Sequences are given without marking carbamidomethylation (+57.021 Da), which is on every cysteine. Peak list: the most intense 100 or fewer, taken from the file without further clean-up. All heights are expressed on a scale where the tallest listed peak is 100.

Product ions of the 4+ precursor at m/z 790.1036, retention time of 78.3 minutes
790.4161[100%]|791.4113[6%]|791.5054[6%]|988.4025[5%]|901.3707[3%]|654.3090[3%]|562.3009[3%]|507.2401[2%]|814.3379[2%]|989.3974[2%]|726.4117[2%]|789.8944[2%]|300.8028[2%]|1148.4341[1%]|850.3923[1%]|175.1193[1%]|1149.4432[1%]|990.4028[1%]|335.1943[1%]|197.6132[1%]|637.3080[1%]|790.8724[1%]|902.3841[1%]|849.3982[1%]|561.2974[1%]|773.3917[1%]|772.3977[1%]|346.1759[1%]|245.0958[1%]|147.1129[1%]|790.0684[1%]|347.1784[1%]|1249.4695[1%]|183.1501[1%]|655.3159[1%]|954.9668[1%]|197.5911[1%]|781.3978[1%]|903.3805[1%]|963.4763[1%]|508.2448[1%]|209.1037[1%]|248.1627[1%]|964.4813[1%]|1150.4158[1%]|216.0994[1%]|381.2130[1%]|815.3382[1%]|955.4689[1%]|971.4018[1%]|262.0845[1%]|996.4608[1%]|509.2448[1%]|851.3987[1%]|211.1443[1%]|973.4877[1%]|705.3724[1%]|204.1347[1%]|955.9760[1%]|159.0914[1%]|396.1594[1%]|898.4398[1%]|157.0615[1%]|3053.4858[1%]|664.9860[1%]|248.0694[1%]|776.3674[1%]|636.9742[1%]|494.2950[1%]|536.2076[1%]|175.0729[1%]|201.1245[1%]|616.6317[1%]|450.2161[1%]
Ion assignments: 147.1129 = y1 +K, 248.1627 = y2 +T, 335.1943 = y3 +S, 450.2161 = y4 +D, 507.2401 = y5 +G, 654.3090 = y6 +F, 814.3379 = y7 +C, 901.3707 = y8 +S, 988.4025 = y9 +S, 1148.4341 = y10 +C, 1249.4695 = y11 +T, 211.1443 = b2 +LP, 705.3724 = b6, 954.9668 = b16²⁺, 636.9742 = b16³⁺, 183.1501 = a2, 157.0615 = internal-SS-H2O, 175.0729 = internal-SS, 216.0994 = internal-NT, 245.0958 = internal-PM(+15.99), 248.0694 = internal-CS, 262.0845 = internal-TC, 159.0914 = imm(W), 508.2448 = y5 13C, 655.3159 = y6 13C, 815.3382 = y7 13C, 955.4689 = b16²⁺ 13C, 955.9760 = b16²⁺ 13C2, 989.3974 = y9 13C, 990.4028 = y9 13C2, 1149.4432 = y10 13C
Ranked matches:
- LPM(+15.99)PHLKDELHHSGWNTCSSCFGDSTK [99%]
Modified residues: oxidation on M3
Molecular formula: C134H201N39O44S3
Calculated monoisotopic mass: 3156.3852 Da
Error: +0.0 ppm
Explained intensity: 19%
Bond coverage: 13 of 26
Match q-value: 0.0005
Species: Rattus norvegicus
Measured neutral mass: 3156.385 Da
Order not shown by the fragments: L1-P2, M3-L6, K7-N16

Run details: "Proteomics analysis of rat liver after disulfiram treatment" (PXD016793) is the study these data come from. The biological material was derived from Rattus norvegicus. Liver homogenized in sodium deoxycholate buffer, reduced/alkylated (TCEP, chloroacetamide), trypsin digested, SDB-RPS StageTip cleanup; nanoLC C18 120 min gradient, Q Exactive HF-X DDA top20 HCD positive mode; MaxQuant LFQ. The sample: strain: Sprague-Dawley; material: liver; treatment: none (standard diet alone); dose: 0 mg/kg body weight; medium: standard diet; time: 12 weeks. Protease: trypsin. Fragmentation was carried out by HCD.